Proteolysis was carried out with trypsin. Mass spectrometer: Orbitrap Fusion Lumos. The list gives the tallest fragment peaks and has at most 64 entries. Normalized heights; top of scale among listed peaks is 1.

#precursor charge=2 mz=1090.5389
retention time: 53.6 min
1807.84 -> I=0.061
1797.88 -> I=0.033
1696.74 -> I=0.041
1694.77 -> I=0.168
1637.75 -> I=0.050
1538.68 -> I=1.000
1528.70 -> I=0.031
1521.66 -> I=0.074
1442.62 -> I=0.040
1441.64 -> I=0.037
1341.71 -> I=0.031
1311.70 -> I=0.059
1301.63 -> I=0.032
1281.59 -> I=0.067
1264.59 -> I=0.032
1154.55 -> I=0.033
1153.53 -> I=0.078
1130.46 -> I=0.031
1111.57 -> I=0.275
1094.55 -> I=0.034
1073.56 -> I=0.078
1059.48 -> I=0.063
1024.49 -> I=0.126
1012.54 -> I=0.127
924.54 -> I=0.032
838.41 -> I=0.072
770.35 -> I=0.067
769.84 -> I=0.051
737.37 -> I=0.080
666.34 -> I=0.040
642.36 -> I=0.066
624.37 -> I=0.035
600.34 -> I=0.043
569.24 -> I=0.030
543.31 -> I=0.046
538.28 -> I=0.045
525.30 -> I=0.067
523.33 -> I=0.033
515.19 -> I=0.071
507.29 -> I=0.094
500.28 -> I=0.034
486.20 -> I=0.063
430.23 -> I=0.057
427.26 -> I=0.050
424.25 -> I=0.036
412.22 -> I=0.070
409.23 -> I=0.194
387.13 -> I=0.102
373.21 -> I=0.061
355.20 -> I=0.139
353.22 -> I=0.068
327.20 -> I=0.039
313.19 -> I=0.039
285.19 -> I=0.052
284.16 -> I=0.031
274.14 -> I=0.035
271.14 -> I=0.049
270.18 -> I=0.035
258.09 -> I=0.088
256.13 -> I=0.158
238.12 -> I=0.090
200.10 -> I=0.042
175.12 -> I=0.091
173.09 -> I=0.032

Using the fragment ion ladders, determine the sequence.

With m/z 1090.5389 and charge 2+, the precursor has a neutral mass of 2179.063 Da.

Beginning at water plus a proton (19.018), read the y ions from the C-terminus:
y1 175.12: +156.10 = R
y3 409.23: +234.11 = a gap that fits A + Y, or F + S, or H + P (order open)
y4 538.28: +129.05 = E
y5 666.34: +128.06 = Q
y6 737.37: +71.03 = A
y7 838.41: +101.04 = T
y8 1024.49: +186.08 = W
y9 1153.53: +129.04 = E
y10 1281.59: +128.06 = Q
y11 1441.64: +160.05 = C(+57.02)
y12 1538.68: +97.04 = P
y13 1637.75: +99.07 = V
y14 1694.77: +57.02 = G
y15 1807.84: +113.07 = L/I
From the last y ion to the whole peptide (MH+): 372.23 = a gap, left open

b series from the N-terminal end, starting value H+ (1.007):
b2 173.09: +172.08 = a gap that fits A + T (order open)
b3 274.14: +101.05 = T
b4 373.21: +99.07 = V
b6 543.31: +170.10 = a gap that fits A + V, or G + L/I (order open)

Result: [gap 172.08]TVLGVPC(+57.02)QEWTAQE[gap 234.11]R, incomplete where a mass is shown. Any L could be I.

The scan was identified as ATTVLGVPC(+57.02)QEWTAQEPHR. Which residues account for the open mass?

172.08 Da is AT, whose residues add up to 172.085.
234.11 Da is PH, whose residues add up to 234.112.
Total: 2179.048 Da calculated, 2179.063 Da from the precursor.

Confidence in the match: 0.99
Peak annotations: 173.09 = b2; 175.12 = y1; 200.10 = int. AQ; 256.13 = b3-H2O; 258.09 = int. PC(+57.02); 270.18 = int. VLG; 274.14 = b3; 355.20 = b4-H2O; 373.21 = b4; 409.23 = y3; 515.19 = int. PC(+57.02)QE; 525.30 = b6-H2O; 538.28 = y4; 543.31 = b6; 624.37 = b7-H2O; 666.34 = y5; 737.37 = y6; 769.84 = y12++; 838.41 = y7; 1024.49 = y8; 1153.53 = y9; 1264.59 = y10-NH3; 1281.59 = y10; 1441.64 = y11; 1521.66 = y12-NH3; 1538.68 = y12; 1637.75 = y13; 1694.77 = y14; 1807.84 = y15